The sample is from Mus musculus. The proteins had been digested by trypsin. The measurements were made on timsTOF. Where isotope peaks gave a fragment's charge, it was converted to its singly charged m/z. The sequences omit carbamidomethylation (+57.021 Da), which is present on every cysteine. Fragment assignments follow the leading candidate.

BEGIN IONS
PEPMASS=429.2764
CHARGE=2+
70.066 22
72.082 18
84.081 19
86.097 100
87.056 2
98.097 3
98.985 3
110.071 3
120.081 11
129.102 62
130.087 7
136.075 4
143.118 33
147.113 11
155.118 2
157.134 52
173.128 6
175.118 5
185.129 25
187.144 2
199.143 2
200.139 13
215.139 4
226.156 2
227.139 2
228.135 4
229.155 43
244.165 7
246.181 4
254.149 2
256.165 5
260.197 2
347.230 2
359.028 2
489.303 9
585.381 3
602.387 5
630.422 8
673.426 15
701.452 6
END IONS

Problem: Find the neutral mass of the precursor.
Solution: With 1.00728 as the proton mass, (m/z − 1.00728) × 2 = 856.538 Da.

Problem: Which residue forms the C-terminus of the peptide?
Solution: Lysine [K].

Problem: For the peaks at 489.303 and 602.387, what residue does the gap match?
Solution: Spacing 113.084 -> leucine or isoleucine (L/I), residue mass 113.084.

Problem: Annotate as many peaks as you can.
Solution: 84.081: imm. K-NH3, 86.097: imm. L/I, 129.102: y1-H2O, 130.087: y1-NH3, 147.113: y1, 157.134: a2, 185.129: b2, 187.144: internal TL-CO, 215.139: internal TL, 256.165: b3, 260.197: y2, 489.303: y5, 602.387: y6, 673.426: y7

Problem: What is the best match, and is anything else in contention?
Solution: {"ALAIAGTLK": "99%"}

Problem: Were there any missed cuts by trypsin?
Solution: None were missed.

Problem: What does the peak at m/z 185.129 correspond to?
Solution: m/z 185.129 corresponds to b2, i.e. the first 2 residues (AL), charge 1+.

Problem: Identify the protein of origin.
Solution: Aconitate hydratase, mitochondrial (Aco2, Q99KI0), residues 498 to 506.